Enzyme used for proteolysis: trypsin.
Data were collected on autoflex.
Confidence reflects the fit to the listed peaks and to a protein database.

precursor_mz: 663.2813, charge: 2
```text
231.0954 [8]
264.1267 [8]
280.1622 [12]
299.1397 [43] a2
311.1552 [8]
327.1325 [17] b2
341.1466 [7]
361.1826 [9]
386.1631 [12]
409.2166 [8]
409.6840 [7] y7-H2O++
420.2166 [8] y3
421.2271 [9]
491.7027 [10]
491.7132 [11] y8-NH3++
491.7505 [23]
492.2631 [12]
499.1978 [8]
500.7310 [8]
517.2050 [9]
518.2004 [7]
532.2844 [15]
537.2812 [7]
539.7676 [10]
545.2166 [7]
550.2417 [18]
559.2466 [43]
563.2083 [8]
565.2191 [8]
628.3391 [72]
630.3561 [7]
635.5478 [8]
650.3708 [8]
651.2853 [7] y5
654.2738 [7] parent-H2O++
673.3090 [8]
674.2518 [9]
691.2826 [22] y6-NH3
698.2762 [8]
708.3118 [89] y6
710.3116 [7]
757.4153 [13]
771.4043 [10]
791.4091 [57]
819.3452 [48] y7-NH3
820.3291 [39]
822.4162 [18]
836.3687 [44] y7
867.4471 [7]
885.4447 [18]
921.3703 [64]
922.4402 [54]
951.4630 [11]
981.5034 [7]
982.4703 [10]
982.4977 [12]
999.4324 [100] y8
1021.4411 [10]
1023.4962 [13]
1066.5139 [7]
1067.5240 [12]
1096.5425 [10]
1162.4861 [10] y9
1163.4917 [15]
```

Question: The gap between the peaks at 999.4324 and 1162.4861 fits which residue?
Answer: The step is 163.0537; tyrosine (Y) has residue mass 163.0633 and matches it.

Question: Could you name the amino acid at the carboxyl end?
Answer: K, that is, lysine.

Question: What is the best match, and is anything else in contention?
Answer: YYYQGC[+57.0215]ASWK
Confidence: secure, 99%

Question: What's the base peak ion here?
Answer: It is y8 at m/z 999.4324: the last 8 residues (YQGCASWK), charge 1+.

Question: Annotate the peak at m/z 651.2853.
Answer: m/z 651.2853 is identified as y5, representing the last 5 residues (CASWK), charge 1+.

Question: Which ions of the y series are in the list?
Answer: y3, y5, y6, y7, y8 and y9.

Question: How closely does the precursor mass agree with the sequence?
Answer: Theoretical m/z = 663.2846, thus error = -5.0 ppm.